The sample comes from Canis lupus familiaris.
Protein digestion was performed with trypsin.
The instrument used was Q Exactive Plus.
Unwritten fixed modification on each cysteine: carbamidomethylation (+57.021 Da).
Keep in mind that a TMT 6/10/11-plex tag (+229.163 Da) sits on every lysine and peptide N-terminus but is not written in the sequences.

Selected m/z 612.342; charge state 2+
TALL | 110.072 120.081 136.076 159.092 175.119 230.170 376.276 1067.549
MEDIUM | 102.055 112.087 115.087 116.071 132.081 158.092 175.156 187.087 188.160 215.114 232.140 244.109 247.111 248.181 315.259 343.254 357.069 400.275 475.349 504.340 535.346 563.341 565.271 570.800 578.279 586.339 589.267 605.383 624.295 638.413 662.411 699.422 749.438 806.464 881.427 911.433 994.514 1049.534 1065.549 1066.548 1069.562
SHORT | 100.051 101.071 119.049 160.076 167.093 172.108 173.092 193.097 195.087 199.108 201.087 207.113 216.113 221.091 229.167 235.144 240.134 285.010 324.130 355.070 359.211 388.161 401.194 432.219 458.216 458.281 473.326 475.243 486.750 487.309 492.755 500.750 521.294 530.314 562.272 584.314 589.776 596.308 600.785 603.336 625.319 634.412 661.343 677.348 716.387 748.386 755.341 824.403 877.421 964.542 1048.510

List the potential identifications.
IGYVSGWGR
Certainty: 99%

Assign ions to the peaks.
intact tag	230.17
imm(W)	159.09
imm(Y)	136.08
y1	175.12
y8	881.43
b3	563.34
a1	315.26
y1-NH3	158.09
b1	343.25
b6	806.46
imm(R-NH3)	112.09
b2	400.28
y2-NH3	215.11
b5	749.44
b4	662.41
a3	535.35
y2	232.14
y3-NH3	401.19
y5	562.27
y6	661.34
y4	475.24
a4	634.41
precursor-H2O 2+	603.34
y4-NH3	458.22
y7	824.40
internal-SGWG	388.16

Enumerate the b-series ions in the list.
b1, b2, b3, b4, b5 and b6.

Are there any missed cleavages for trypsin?
No.